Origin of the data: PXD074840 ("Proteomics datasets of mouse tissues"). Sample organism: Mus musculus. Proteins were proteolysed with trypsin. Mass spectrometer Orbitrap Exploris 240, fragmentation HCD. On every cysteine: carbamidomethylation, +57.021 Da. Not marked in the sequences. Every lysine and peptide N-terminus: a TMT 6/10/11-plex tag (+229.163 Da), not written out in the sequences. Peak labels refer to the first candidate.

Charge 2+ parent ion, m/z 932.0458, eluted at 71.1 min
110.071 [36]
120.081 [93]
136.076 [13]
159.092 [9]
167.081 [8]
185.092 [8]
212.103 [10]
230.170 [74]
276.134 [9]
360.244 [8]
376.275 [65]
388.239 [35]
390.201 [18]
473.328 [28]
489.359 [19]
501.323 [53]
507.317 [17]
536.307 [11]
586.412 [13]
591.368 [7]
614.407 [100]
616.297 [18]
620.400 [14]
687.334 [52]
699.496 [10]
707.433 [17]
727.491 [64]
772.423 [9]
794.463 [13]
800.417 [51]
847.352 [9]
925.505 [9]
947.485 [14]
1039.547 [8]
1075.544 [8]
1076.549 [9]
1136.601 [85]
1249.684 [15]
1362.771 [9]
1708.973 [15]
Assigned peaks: 376.275 is y1 +K, 489.359 is y2 +L, 620.400 is y3 +M, 707.433 is y4 +S, 794.463 is y5 +S, 925.505 is y6 +M, 1039.547 is y7 +N, 1136.601 is y8 +P, 1249.684 is y9 +L, 1362.771 is y10 +L, 388.239 is b2 +GT, 501.323 is b3 +I, 614.407 is b4 +L, 727.491 is b5 +L, 360.244 is a2, 473.328 is a3, 586.412 is a4, 699.496 is a5, 212.103 is internal PN, 230.170 is intact tag
Sequence: GTILLPNMSSMLK
Confidence: 0.75
Other possibilities: GTILIPNMSSMLK (prob. 0.25)
Precursor neutral mass: 1862.077 Da